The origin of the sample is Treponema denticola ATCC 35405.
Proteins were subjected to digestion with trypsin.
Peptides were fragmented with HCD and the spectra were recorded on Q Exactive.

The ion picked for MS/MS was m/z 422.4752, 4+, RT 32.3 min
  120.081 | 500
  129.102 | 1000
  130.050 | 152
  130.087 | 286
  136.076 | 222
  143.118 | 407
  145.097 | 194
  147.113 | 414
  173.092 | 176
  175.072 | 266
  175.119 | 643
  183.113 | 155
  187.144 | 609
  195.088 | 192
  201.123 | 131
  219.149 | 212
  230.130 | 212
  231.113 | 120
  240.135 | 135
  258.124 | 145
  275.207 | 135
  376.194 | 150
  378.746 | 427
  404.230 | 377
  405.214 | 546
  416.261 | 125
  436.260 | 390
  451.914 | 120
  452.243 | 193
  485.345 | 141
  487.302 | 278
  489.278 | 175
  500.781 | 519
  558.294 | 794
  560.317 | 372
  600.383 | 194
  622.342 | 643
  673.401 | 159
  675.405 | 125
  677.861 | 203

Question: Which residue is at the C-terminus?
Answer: Arginine [R].

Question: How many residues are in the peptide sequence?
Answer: The peptide is 14 residues long.

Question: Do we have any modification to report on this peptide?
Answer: Modifications to report: none.

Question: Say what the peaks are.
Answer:
175.119,y1
201.123,a2
378.746,y6++
416.261,y3
436.260,y7++
487.302,y4
500.781,y8++
558.294,y9++
600.383,y5
622.342,y10++
677.861,y11-NH3++

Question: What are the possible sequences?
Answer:
1) LDSQKDEDRIALQR [high]